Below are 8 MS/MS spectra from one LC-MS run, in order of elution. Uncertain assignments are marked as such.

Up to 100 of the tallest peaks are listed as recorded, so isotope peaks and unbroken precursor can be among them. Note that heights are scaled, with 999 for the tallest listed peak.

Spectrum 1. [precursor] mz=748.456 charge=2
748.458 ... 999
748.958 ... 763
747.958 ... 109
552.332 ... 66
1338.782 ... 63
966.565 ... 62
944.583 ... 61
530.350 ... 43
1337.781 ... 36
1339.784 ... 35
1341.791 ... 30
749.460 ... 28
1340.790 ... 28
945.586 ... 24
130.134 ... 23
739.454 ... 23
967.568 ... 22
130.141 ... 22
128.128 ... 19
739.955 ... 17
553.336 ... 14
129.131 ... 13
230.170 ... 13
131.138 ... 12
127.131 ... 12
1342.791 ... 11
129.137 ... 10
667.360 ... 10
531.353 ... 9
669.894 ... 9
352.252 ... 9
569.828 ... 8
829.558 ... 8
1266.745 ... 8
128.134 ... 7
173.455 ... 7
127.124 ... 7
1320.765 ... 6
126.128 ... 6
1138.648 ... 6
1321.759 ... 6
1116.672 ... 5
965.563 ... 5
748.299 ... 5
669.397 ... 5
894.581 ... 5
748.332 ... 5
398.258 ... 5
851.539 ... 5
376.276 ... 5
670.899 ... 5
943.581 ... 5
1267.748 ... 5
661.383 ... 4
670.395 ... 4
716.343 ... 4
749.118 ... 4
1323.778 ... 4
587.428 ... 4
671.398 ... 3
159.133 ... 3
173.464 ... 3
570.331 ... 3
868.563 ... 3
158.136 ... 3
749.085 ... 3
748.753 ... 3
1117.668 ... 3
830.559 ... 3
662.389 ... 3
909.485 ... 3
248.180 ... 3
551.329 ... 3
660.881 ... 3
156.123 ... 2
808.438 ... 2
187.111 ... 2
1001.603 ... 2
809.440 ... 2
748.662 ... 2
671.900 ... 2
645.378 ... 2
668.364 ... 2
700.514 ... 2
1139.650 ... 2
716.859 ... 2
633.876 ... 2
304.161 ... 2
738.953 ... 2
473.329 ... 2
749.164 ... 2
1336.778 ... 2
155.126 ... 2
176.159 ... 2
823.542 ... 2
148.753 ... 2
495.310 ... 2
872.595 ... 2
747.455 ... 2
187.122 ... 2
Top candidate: (tmt)-K(tmt)LEDGPK(tmt) with a sodium ion in place of a proton (+21.982 Da) (unlocalised) (90%)
Observed mass: 1494.897 Da
Fragment ions: 126.128: tag reporter | 127.124: tag reporter | 127.131: tag reporter | 128.128: tag reporter | 128.134: tag reporter | 129.131: tag reporter | 129.137: tag reporter | 130.134: tag reporter | 130.141: tag reporter | 131.138: tag reporter | 230.170: tag ion | 376.276: y1 | 473.329: y2 | 530.350: y3 | 531.353: y3 isotope | 587.428: b1 | 667.360: y4 | 668.364: y4 isotope | 700.514: b2 | 739.454: parent-H2O^2 | 739.955: parent-H2O^2 isotope | 748.458: parent^2 | 748.958: parent^2 isotope | 829.558: b3 | 830.559: b3 isotope | 909.485: y6 | 966.565: b4 | 967.568: b4 isotope

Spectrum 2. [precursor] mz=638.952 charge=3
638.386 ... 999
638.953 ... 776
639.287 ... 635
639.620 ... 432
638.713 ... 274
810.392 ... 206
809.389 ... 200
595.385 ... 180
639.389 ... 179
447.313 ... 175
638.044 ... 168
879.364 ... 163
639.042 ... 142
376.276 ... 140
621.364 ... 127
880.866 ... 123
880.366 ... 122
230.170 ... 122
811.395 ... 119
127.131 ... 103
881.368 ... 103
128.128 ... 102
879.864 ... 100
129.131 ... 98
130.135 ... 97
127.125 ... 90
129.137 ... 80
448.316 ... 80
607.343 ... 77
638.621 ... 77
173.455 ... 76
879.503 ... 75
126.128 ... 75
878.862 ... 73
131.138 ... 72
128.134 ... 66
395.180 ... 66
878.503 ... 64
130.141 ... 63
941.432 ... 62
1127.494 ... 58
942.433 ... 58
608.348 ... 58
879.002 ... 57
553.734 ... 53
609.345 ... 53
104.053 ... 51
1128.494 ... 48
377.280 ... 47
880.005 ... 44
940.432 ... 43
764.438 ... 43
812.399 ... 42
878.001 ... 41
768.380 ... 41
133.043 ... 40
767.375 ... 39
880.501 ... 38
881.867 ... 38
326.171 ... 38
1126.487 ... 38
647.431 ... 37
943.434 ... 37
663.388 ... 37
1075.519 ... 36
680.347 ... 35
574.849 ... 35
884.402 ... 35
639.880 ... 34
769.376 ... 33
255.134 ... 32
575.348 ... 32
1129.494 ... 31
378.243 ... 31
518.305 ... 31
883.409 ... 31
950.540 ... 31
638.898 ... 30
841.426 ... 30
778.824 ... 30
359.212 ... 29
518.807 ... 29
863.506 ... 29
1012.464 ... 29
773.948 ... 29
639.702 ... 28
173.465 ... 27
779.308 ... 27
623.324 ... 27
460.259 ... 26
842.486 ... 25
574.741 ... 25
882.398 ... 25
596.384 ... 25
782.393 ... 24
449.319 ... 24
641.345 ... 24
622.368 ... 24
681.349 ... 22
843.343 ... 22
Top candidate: (tmt)-ETYGEMADC(cam)C(cam)AK(tmt) plus a sodium ion in place of a proton (+21.982 Da), site not determined (90%)
Observed mass: 1913.834 Da
Fragment ions: 104.053: immonium M | 126.128: tag reporter | 127.125: tag reporter | 127.131: tag reporter | 128.128: tag reporter | 128.134: tag reporter | 129.131: tag reporter | 129.137: tag reporter | 130.135: tag reporter | 130.141: tag reporter | 131.138: tag reporter | 133.043: immonium C(cam) | 230.170: tag ion | 359.212: b1 | 376.276: y1 | 377.280: y1 isotope | 447.313: y2 | 448.316: y2 isotope | 449.319: y2 2nd isotope | 460.259: b2 | 553.734: y7^2 | 607.343: y3 | 608.348: y3 isotope | 623.324: b3 | 638.953: parent^3 | 639.287: parent^3 isotope | 639.620: parent^3 2nd isotope | 680.347: b4 | 681.349: b4 isotope | 767.375: y4 | 778.824: y11^2 | 809.389: b5 | 810.392: b5 isotope | 811.395: b5 2nd isotope | 812.399: b5 3rd isotope | 940.432: b6

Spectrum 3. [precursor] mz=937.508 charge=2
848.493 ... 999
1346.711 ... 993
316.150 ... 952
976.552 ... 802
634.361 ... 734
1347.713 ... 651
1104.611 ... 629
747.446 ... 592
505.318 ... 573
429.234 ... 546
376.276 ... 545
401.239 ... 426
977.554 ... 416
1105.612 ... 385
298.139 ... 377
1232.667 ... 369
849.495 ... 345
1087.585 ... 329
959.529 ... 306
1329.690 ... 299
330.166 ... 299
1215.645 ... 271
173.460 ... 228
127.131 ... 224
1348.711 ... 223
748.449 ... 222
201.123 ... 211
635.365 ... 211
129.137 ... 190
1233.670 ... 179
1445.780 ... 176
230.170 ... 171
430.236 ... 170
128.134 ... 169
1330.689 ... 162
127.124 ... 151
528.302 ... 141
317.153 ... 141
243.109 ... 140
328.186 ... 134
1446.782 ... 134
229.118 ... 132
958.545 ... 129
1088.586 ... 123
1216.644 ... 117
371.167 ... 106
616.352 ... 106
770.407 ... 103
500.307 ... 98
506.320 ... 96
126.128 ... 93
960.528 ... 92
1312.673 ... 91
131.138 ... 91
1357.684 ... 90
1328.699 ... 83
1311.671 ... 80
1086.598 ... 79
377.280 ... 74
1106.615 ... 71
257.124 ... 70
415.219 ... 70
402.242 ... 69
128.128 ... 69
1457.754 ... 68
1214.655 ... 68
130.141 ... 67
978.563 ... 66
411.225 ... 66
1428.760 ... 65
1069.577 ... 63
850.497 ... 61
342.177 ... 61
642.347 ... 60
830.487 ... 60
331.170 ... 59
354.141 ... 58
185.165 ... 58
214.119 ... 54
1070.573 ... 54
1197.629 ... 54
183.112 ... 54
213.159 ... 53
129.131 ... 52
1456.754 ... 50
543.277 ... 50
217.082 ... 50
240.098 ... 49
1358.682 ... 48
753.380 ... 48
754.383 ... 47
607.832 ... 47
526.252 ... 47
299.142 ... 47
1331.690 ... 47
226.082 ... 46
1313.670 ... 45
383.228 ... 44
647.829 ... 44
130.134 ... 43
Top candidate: VTDLVNQQQTLEEK(tmt) (99%)
Cleavages seen: 12 of 13
Observed mass: 1873.001 Da
Fragment ions: 126.128: tag reporter | 127.124: tag reporter | 127.131: tag reporter | 128.128: tag reporter | 128.134: tag reporter | 129.131: tag reporter | 129.137: tag reporter | 130.134: tag reporter | 130.141: tag reporter | 131.138: tag reporter | 183.112: b2-H2O | 185.165: internal-LV-CO | 201.123: b2 | 213.159: internal-LV | 214.119: internal-VN | 217.082: internal-TD | 229.118: internal-DL | 230.170: tag ion | 243.109: internal-NQ | 257.124: internal-QQ | 298.139: b3-H2O | 299.142: b3-H2O isotope | 316.150: b3 | 317.153: b3 isotope | 328.186: internal-DLV | 330.166: internal-TDL | 331.170: internal-TDL isotope | 342.177: internal-VNQ | 371.167: internal-NQQ | 376.276: y1 | 377.280: y1 isotope | 401.239: a4 | 402.242: a4 isotope | 411.225: b4-H2O | 429.234: b4 | 430.236: b4 isotope | 500.307: a5 | 505.318: y2 | 506.320: y2 isotope | 528.302: b5 | 607.832: y8-H2O^2 | 616.352: y3-H2O | 634.361: y3 | 635.365: y3 isotope | 642.347: b6 | 747.446: y4 | 748.449: y4 isotope | 753.380: b7-NH3 | 770.407: b7 | 830.487: y5-H2O | 848.493: y5 | 849.495: y5 isotope | 850.497: y5 2nd isotope | 958.545: y6-H2O | 959.529: y6-NH3 | 960.528: y6-NH3 isotope | 976.552: y6 | 977.554: y6 isotope | 978.563: y6 2nd isotope | 1086.598: y7-H2O | 1087.585: y7-NH3 | 1088.586: y7-NH3 isotope | 1104.611: y7 | 1105.612: y7 isotope | 1106.615: y7 2nd isotope | 1214.655: y8-H2O | 1215.645: y8-NH3 | 1216.644: y8-NH3 isotope | 1232.667: y8 | 1233.670: y8 isotope | 1328.699: y9-H2O | 1329.690: y9-NH3 | 1330.689: y9-NH3 isotope | 1331.690: y9-NH3 2nd isotope | 1346.711: y9 | 1347.713: y9 isotope | 1348.711: y9 2nd isotope | 1428.760: y10-NH3 | 1445.780: y10 | 1446.782: y10 isotope

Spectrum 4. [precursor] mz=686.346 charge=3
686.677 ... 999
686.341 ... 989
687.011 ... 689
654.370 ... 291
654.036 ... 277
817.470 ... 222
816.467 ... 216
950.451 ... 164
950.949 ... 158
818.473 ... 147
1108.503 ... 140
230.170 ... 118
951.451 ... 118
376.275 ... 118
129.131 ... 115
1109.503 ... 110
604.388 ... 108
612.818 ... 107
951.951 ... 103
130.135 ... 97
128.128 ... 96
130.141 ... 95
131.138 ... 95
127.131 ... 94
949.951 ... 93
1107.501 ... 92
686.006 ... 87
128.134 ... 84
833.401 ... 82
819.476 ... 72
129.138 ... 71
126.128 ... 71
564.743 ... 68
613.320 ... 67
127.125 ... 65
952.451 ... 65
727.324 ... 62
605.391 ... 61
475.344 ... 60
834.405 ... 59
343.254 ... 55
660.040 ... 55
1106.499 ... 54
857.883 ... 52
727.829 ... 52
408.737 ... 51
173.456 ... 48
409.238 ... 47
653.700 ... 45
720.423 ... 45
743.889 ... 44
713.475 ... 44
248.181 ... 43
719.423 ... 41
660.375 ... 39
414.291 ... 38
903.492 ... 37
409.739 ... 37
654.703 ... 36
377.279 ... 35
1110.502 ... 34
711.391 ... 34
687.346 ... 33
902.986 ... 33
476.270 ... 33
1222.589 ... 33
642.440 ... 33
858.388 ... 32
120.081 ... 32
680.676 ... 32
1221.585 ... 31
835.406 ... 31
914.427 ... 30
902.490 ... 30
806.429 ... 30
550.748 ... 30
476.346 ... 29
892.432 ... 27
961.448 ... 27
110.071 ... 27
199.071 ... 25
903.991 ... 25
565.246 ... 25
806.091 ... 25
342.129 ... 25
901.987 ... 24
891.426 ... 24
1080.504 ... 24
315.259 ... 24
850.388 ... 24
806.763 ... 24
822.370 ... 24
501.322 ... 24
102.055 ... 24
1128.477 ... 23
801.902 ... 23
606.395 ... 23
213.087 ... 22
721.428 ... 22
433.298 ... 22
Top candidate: (tmt)-LASGC(cam)DGSEIPDEVK(tmt) with a sodium ion in place of a proton (+21.982 Da); the site is not settled (90%)
Observed mass: 2056.016 Da
Fragment ions: 102.055: immonium E | 126.128: tag reporter | 127.125: tag reporter | 127.131: tag reporter | 128.128: tag reporter | 128.134: tag reporter | 129.131: tag reporter | 129.138: tag reporter | 130.135: tag reporter | 130.141: tag reporter | 131.138: tag reporter | 230.170: tag ion | 315.259: a1 | 342.129: internal-PDE | 343.254: b1 | 376.275: y1 | 377.279: y1 isotope | 408.737: y5^2 | 409.238: y5^2 isotope | 409.739: y5^2 2nd isotope | 414.291: b2 | 475.344: y2 | 476.346: y2 isotope | 501.322: b3 | 604.388: y3 | 605.391: y3 isotope | 606.395: y3 2nd isotope | 612.818: y9^2 | 613.320: y9^2 isotope | 680.676: parent-NH3^3 | 686.341: parent^3 | 686.677: parent^3 isotope | 687.011: parent^3 2nd isotope | 687.346: parent^3 3rd isotope | 816.467: y5 | 817.470: y5 isotope | 818.473: y5 2nd isotope | 819.476: y5 3rd isotope | 822.370: y13^2 | 833.401: b6 | 834.405: b6 isotope | 835.406: b6 2nd isotope | 857.883: y14^2 | 858.388: y14^2 isotope | 1128.477: b9

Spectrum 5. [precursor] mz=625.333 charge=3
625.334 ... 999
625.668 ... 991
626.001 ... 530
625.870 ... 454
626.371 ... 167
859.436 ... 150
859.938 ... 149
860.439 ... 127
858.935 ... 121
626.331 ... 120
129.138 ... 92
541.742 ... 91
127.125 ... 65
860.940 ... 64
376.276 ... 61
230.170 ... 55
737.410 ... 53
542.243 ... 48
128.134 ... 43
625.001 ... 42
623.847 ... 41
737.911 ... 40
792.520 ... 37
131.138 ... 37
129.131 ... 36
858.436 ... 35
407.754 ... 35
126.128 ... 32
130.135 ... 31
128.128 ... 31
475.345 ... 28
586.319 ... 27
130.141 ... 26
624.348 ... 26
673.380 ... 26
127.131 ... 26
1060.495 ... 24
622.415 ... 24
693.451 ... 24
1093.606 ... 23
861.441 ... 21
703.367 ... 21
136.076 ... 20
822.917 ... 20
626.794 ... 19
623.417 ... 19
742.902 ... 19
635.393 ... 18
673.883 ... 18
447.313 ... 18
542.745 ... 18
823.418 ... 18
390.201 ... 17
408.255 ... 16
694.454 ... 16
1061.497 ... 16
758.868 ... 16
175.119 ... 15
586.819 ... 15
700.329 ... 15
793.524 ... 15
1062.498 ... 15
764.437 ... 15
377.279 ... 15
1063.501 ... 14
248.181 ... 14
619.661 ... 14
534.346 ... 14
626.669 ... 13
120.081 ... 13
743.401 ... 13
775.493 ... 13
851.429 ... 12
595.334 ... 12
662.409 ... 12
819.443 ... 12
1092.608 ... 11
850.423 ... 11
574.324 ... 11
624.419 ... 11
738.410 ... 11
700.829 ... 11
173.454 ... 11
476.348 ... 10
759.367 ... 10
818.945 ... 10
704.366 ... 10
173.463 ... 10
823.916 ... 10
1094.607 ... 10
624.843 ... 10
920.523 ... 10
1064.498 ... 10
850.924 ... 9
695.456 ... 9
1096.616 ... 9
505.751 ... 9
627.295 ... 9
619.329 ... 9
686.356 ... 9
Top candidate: (tmt)-C(cam)LAENAGDVAFVK(tmt) plus a sodium ion in place of a proton (+21.982 Da), site not determined (90%)
Observed mass: 1872.977 Da
Fragment ions: 120.081: immonium F | 126.128: tag reporter | 127.125: tag reporter | 127.131: tag reporter | 128.128: tag reporter | 128.134: tag reporter | 129.131: tag reporter | 129.138: tag reporter | 130.135: tag reporter | 130.141: tag reporter | 131.138: tag reporter | 230.170: tag ion | 376.276: y1 | 377.279: y1 isotope | 390.201: b1 | 475.345: y2 | 476.348: y2 isotope | 574.324: b3 | 586.319: y9^2 | 586.819: y9^2 isotope | 619.329: parent-H2O^3 | 619.661: parent-NH3^3 | 622.415: y3 | 623.417: y3 isotope | 624.419: y3 2nd isotope | 625.334: parent^3 | 625.668: parent^3 isotope | 626.001: parent^3 2nd isotope | 626.331: parent^3 3rd isotope | 686.356: y11^2 | 693.451: y4 | 694.454: y4 isotope | 695.456: y4 2nd isotope | 703.367: b4 | 704.366: b4 isotope | 742.902: y12^2 | 743.401: y12^2 isotope | 775.493: y5-NH3 | 792.520: y5 | 793.524: y5 isotope

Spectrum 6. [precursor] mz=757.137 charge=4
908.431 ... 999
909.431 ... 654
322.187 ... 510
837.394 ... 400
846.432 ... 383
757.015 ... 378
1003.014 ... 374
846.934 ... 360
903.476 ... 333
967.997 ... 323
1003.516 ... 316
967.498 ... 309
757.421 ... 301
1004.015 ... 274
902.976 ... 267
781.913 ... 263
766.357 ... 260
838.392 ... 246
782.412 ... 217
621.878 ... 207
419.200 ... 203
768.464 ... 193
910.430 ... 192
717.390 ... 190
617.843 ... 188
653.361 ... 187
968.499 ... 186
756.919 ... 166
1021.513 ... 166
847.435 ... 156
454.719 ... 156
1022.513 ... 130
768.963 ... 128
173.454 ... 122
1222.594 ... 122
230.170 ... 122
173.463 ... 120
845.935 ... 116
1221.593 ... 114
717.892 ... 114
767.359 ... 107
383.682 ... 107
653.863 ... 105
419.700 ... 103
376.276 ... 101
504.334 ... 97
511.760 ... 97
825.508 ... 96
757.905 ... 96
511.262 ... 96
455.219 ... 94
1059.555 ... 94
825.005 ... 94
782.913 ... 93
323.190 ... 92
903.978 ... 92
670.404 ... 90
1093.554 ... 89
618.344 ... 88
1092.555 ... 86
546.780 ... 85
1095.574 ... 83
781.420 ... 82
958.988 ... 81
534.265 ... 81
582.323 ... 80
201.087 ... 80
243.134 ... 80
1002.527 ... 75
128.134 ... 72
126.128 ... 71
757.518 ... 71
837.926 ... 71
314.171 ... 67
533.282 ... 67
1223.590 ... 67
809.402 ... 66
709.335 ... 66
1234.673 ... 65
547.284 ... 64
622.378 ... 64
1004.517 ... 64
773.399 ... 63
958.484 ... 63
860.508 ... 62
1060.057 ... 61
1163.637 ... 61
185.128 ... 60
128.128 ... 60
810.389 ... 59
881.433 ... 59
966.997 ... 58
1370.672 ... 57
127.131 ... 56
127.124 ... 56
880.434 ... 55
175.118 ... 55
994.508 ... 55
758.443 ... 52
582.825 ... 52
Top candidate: (tmt)-YSNDGAALAELEEQAASANK(tmt)PN(deam)FR (70%) or (tmt)-YSNDGAALAELEEQAASAN(deam)K(tmt)PNFR (25%)
Localization is not certain.
Observed mass: 3024.519 Da
Fragment ions (first sequence): 126.128: tag reporter | 127.124: tag reporter | 127.131: tag reporter | 128.128: tag reporter | 128.134: tag reporter | 175.118: y1 | 185.128: internal-AL | 201.087: internal-AE | 230.170: tag ion | 243.134: internal-EL | 314.171: internal-LAE | 322.187: y2 | 323.190: y2 isotope | 419.200: y3-H2O | 534.265: y4 | 582.323: y8^2 | 582.825: y8^2 isotope | 617.843: y9^2 | 618.344: y9^2 isotope | 653.361: y10^2 | 653.863: y10^2 isotope | 709.335: b4 | 717.390: y11^2 | 717.892: y11^2 isotope | 766.357: b5 | 767.359: b5 isotope | 773.399: y12-NH3^2 | 781.913: y12^2 | 782.412: y12^2 isotope | 782.913: y12^2 2nd isotope | 809.402: a6 | 837.394: b6 | 837.926: y13-NH3^2 | 838.392: b6 isotope | 846.432: y13^2 | 846.934: y13^2 isotope | 847.435: y13^2 2nd isotope | 880.434: a7 | 881.433: a7 isotope | 902.976: y14^2 | 903.476: y14^2 isotope | 903.978: y14^2 2nd isotope | 908.431: b7 | 909.431: b7 isotope | 910.430: b7 2nd isotope | 958.484: y15-H2O^2 | 958.988: y15-NH3^2 | 967.498: y15^2 | 967.997: y15^2 isotope | 968.499: y15^2 2nd isotope | 994.508: y16-NH3^2 | 1003.014: y16^2 | 1003.516: y16^2 isotope | 1004.015: y16^2 2nd isotope | 1004.517: y16^2 3rd isotope | 1021.513: b8 | 1022.513: b8 isotope | 1059.555: y17^2 | 1060.057: y17^2 isotope | 1092.555: b9 | 1093.554: b9 isotope | 1163.637: y8 | 1221.593: b10 | 1222.594: b10 isotope | 1223.590: b10 2nd isotope | 1234.673: y9

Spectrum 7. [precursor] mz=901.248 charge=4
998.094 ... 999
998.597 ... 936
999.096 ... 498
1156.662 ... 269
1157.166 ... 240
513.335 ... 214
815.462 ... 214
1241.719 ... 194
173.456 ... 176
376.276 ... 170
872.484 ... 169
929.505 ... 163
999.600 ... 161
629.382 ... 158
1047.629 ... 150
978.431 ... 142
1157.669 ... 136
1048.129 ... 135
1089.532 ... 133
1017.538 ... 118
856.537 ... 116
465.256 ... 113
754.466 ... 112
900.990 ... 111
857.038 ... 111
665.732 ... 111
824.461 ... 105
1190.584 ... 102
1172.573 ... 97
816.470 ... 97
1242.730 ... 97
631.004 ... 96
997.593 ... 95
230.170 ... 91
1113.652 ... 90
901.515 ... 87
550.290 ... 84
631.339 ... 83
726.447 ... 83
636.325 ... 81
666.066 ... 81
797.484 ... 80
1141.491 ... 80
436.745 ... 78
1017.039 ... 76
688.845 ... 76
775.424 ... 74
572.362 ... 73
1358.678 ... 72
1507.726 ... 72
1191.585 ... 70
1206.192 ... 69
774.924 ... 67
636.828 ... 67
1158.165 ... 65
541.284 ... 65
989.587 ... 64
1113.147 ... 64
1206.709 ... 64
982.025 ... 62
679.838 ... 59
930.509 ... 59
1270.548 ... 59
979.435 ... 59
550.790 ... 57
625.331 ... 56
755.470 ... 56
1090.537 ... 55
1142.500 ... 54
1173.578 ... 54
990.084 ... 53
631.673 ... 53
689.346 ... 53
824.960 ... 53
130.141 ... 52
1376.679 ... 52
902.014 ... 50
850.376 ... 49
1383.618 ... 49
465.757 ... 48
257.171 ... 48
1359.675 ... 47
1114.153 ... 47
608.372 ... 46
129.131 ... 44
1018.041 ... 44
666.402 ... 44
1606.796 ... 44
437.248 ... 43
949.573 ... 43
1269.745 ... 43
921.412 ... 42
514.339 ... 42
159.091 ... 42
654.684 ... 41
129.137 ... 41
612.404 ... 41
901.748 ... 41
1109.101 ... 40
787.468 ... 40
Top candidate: (tmt)-LTGAGWGGC(cam)TVSMVPADK(tmt)LPSFLANVHK(tmt) selected as M+1 (99%)
Cleavages seen: 19 of 27
Observed mass: 3600.963 Da (M+1 peak)
Fragment ions: 129.131: tag reporter | 129.137: tag reporter | 130.141: tag reporter | 159.091: immonium W | 230.170: tag ion | 257.171: y2^2 | 376.276: y1 | 513.335: y2 | 514.339: y2 isotope | 572.362: b4 | 612.404: y3 | 629.382: b5 | 665.732: y14^3 | 666.066: y14^3 isotope | 666.402: y14^3 2nd isotope | 726.447: y4 | 754.466: internal-PADK(tmt)L | 755.470: internal-PADK(tmt)L isotope | 787.468: a6 | 797.484: y5 | 815.462: b6 | 816.470: b6 isotope | 856.537: y11^2 | 857.038: y11^2 isotope | 872.484: b7 | 901.515: a8 | 929.505: b8 | 930.509: b8 isotope | 949.573: y13^2 | 989.587: y14-NH3^2 | 990.084: y14-NH3^2 isotope | 998.094: y14^2 | 998.597: y14^2 isotope | 999.096: y14^2 2nd isotope | 999.600: y14^2 3rd isotope | 1047.629: y15^2 | 1048.129: y15^2 isotope | 1089.532: b9 | 1090.537: b9 isotope | 1113.147: y16^2 | 1113.652: y16^2 isotope | 1114.153: y16^2 2nd isotope | 1156.662: y17^2 | 1157.166: y17^2 isotope | 1157.669: y17^2 2nd isotope | 1158.165: y17^2 3rd isotope | 1172.573: b10-H2O | 1173.578: b10-H2O isotope | 1190.584: b10 | 1191.585: b10 isotope | 1206.192: y18^2 | 1241.719: y9 | 1242.730: y9 isotope | 1358.678: b12-H2O | 1359.675: b12-H2O isotope | 1376.679: b12 | 1507.726: b13 | 1606.796: b14

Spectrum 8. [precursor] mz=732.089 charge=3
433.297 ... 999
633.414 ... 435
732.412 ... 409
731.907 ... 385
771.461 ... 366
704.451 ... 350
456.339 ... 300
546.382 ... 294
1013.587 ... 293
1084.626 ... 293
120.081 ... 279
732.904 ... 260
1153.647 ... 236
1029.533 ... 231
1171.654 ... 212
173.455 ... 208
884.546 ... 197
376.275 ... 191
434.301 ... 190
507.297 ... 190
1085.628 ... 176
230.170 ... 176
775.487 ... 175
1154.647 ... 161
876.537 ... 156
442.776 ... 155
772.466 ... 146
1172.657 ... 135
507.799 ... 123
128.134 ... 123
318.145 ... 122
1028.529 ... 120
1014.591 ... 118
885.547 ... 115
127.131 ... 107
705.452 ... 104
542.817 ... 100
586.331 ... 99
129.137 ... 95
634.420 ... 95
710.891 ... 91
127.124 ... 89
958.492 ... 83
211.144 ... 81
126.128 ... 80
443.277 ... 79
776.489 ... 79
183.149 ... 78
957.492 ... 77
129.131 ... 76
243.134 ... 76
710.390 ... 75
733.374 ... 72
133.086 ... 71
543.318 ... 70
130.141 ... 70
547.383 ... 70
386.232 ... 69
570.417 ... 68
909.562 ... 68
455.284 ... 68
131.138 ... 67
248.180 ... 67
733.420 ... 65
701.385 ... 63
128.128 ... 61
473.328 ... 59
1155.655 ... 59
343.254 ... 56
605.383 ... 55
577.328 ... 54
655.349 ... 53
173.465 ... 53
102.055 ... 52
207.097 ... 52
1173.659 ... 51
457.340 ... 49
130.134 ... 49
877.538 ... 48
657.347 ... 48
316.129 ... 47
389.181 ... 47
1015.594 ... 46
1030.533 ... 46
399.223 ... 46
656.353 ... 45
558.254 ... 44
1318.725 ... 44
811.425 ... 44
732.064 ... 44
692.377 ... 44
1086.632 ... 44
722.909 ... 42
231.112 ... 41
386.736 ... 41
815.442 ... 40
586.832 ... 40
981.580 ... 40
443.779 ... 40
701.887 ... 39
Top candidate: (tmt)-LLPW(diox)LEASFTAASLGK(tmt) (90%)
Cleavages seen: 14 of 15
Observed mass: 2193.245 Da
Fragment ions: 102.055: immonium E | 120.081: immonium F | 126.128: tag reporter | 127.124: tag reporter | 127.131: tag reporter | 128.128: tag reporter | 128.134: tag reporter | 129.131: tag reporter | 129.137: tag reporter | 130.134: tag reporter | 130.141: tag reporter | 131.138: tag reporter | 183.149: internal-LP-CO | 211.144: internal-LP | 230.170: tag ion | 243.134: internal-LE | 316.129: internal-PW(diox) | 343.254: b1 | 376.275: y1 | 433.297: y2 | 434.301: y2 isotope | 456.339: b2 | 457.340: b2 isotope | 546.382: y3 | 547.383: y3 isotope | 558.254: internal-PW(diox)LE | 633.414: y4 | 634.420: y4 isotope | 704.451: y5 | 705.452: y5 isotope | 771.461: b4 | 772.466: b4 isotope | 775.487: y6 | 776.489: y6 isotope | 876.537: y7 | 877.538: y7 isotope | 884.546: b5 | 885.547: b5 isotope | 1013.587: b6 | 1014.591: b6 isotope | 1015.594: b6 2nd isotope | 1084.626: b7 | 1085.628: b7 isotope | 1086.632: b7 2nd isotope | 1153.647: b8-H2O | 1154.647: b8-H2O isotope | 1155.655: b8-H2O 2nd isotope | 1171.654: b8 | 1172.657: b8 isotope | 1173.659: b8 2nd isotope | 1318.725: b9

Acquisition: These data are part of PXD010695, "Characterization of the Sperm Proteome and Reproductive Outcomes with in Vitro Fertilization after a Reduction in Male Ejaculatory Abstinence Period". The sample analysed here came from Homo sapiens. The study asks why semen from a short ejaculatory abstinence gives better sperm quality and IVF outcomes. Normal men gave a semen sample after 3–7 days of abstinence and a second one after 1–3 hours, and sperm proteomes and protein lysine modifications were compared between the two abstinence periods. Sample details: material: sperm from semen; clinical group: normal. Cleaved with trypsin. Tandem mass spectra were obtained on Orbitrap Fusion by means of HCD fragmentation.